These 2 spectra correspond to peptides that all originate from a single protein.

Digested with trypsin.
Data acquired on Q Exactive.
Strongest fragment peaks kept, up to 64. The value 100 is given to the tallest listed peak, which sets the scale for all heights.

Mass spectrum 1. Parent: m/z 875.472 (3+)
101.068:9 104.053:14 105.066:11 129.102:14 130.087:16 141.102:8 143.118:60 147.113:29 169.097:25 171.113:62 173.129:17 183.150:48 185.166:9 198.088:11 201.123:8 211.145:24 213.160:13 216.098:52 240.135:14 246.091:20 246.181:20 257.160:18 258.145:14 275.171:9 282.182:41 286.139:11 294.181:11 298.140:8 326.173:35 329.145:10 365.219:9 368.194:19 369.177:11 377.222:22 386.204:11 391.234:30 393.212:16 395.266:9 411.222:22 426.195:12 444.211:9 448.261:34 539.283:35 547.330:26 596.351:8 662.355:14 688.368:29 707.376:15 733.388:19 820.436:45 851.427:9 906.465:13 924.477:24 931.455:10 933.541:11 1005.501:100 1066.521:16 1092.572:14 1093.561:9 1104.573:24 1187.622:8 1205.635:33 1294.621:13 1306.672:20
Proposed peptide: GLSQPIAEQPALLTTVGQSADVAMVK
Conf.: 0.99
Annotated peaks: 147.113 is y_1 | 246.181 is y_2 | 377.222 is y_3 | 448.261 is y_4 | 547.330 is y_5 | 662.355 is y_6 | 733.388 is y_7 | 1005.501 is y_10 | 1104.573 is y_11 | 1306.672 is y_13 | 171.113 is b_2 | 258.145 is b_3 | 386.204 is b_4 | 924.477 is b_9 | 1092.572 is b_11 | 129.102 is y_1-18 | 130.087 is y_1-17 | 931.455 is y_9-17 | 240.135 is b_3-18 | 368.194 is b_4-18 | 369.177 is b_4-17 | 906.465 is b_9-18 | 143.118 is a_2 | 141.102 is internal PA-28 | 169.097 is internal PA | 173.129 is internal LS-28 | 183.150 is internal PI-28 | 198.088 is internal SQ-18 | 201.123 is internal LS | 211.145 is internal PI | 216.098 is internal SQ | 282.182 is internal PIA | 286.139 is internal ADV | 329.145 is internal AEQ | 395.266 is internal PALL | 411.222 is internal PIAE | 426.195 is internal AEQP | 539.283 is internal PIAEQ | 104.053 is immonium M
Apparently also in the isolation window: MNPLDLSQYPAEPFK/2 at m/z 875.43, with 246.091 is b_2 | 294.181 is y_2 | 391.234 is y_3 | 688.368 is y_6 | 851.427 is y_7 | 1066.521 is y_9

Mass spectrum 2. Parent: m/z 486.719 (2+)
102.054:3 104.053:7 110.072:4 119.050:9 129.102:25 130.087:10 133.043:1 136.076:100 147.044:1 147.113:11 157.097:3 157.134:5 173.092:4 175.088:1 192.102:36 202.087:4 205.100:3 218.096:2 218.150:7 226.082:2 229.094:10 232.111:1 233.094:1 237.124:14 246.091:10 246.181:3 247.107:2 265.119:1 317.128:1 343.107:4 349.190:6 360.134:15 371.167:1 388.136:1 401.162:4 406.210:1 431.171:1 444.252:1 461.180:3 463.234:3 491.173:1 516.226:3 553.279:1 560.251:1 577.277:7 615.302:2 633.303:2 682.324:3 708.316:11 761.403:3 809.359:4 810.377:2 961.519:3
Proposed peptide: YTMNNMAK
Conf.: 0.99
Annotated peaks: 147.113 is y_1 | 218.150 is y_2 | 349.190 is y_3 | 463.234 is y_4 | 577.277 is y_5 | 708.316 is y_6 | 809.359 is y_7 | 265.119 is b_2 | 129.102 is y_1-18 | 130.087 is y_1-17 | 560.251 is y_5-17 | 247.107 is b_2-18 | 237.124 is a_2 | 205.100 is internal TM-28 | 218.096 is internal MN-28 | 229.094 is internal NN | 233.094 is internal TM | 246.091 is internal MN | 317.128 is internal NMA | 360.134 is internal MNN | 431.171 is internal NNMA | 461.180 is internal TMNN | 491.173 is internal MNNM | 104.053 is immonium M | 136.076 is immonium Y

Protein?
DUF6305 domain-containing protein (FUT82_07265, A0A0B7GP74, Treponema phagedenis).

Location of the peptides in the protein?
GLSQPIAEQPALLTTVGQSADVAMVK (45-70), YTMNNMAK (80-87).

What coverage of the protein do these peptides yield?
The coverage comes to 34 of 206 residues, or 17%.